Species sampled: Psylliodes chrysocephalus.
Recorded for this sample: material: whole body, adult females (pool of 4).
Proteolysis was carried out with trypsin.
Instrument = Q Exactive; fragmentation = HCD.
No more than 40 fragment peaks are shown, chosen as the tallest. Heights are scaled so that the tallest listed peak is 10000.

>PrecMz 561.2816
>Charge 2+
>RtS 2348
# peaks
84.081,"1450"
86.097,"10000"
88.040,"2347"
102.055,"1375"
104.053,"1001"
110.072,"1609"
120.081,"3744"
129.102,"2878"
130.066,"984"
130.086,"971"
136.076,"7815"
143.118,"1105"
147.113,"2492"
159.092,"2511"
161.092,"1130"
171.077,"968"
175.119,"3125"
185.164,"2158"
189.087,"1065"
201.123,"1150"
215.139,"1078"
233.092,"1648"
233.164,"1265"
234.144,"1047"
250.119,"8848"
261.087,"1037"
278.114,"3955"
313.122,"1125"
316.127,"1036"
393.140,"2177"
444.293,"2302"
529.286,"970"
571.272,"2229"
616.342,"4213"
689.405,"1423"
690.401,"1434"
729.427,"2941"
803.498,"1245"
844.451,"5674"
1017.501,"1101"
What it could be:
#1 NYDLGN[Deamidated]GVLR (0.98)
Calculated mass: 1120.5513 Da
Precursor mass error: -2.4 ppm
Explained intensity: 56%
Bonds covered: 5 of 9
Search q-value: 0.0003
Organism: Psylliodes chrysocephalus
Marked peaks: 175.119 = y(1); 444.293 = y(4); 616.342 = y(6); 729.427 = y(7); 844.451 = y(8); 278.114 = b(2); 393.140 = b(3); 261.087 = b(2)-NH3; 250.119 = a(2); 86.097 = imm L/I; 88.040 = imm D; 136.076 = imm Y